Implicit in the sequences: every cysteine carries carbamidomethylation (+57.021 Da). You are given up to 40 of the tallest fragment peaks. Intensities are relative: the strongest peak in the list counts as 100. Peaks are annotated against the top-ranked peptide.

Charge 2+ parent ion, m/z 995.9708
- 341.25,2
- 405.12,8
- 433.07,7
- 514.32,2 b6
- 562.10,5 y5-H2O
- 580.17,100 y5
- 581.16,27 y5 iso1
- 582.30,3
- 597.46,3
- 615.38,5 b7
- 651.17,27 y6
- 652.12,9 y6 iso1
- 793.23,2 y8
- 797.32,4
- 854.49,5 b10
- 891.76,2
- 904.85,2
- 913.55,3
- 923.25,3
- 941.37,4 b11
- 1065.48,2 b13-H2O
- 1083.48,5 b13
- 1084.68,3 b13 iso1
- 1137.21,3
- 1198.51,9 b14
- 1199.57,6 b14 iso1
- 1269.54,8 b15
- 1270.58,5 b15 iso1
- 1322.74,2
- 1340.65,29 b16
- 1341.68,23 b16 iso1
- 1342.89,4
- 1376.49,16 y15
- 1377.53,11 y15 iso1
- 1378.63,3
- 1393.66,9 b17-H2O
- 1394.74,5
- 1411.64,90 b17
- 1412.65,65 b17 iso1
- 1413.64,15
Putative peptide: AAAKATTPAASAADAAAPGDYE [90%]
Calculated monoisotopic mass: 1989.9280 Da
Precursor mass error: -0.5 ppm
Share of listed intensity explained: 87%
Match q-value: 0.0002
From protein: Dihydrolipoyllysine-residue acetyltransferase component of pyruvate dehydrogenase complex, mitochondrial (lat1, O59816)
Location: 235-256
Organism: Schizosaccharomyces pombe

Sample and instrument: The biological material was derived from Schizosaccharomyces pombe OY26. The study compares proteases alternative to trypsin (elastase, AspN, GluC, chymotrypsin, proteinase K), alone or in sequential digestion with trypsin, for protein identification and sequence coverage in fission yeast whole cell lysates. The runs deposited here are replicate digests of one lysate with AspN or GluC. The sample: strain: oy26; material: whole cell lysate; extract: in-gel digest with GluC. Digestion protease: Glu-C. Acquisition: CID on LTQ Orbitrap Elite. Fragment masses are of low resolution, good to about 0.5 m/z.